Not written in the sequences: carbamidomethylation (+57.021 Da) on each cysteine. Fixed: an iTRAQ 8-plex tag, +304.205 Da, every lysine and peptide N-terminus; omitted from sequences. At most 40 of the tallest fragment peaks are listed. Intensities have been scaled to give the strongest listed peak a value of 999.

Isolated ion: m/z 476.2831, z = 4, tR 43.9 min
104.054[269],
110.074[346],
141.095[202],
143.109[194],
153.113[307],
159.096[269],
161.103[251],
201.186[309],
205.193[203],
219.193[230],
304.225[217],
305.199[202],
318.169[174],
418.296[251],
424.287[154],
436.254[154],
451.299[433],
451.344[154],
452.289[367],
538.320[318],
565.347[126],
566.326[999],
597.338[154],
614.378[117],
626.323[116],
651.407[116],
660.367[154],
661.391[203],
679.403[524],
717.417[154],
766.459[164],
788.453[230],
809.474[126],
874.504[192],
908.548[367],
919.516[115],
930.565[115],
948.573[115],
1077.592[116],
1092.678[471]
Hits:
  FNLMAIVSDRK (secure)
Modifications: only the fixed ones | Error: +0.8 ppm | Intensity explained: 42% | Bonds covered: 6 of 10 | Protein's organism: Felis catus
What each peak is:
ion	m/z
b2	566.326
b3	679.403
y7	1092.678
b1	452.289
y5	908.548
a2	538.320
imm(M)	104.054
b3-H2O	661.391
a1	424.287
y10-NH3++	717.417
y4	809.474
a3	651.407

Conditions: This one is from Felis catus. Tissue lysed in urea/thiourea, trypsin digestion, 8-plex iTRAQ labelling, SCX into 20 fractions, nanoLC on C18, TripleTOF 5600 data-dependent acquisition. Recorded for this sample: time: 7 days post-infection. The peptides come from proteins digested with trypsin. MS used: TripleTOF 5600.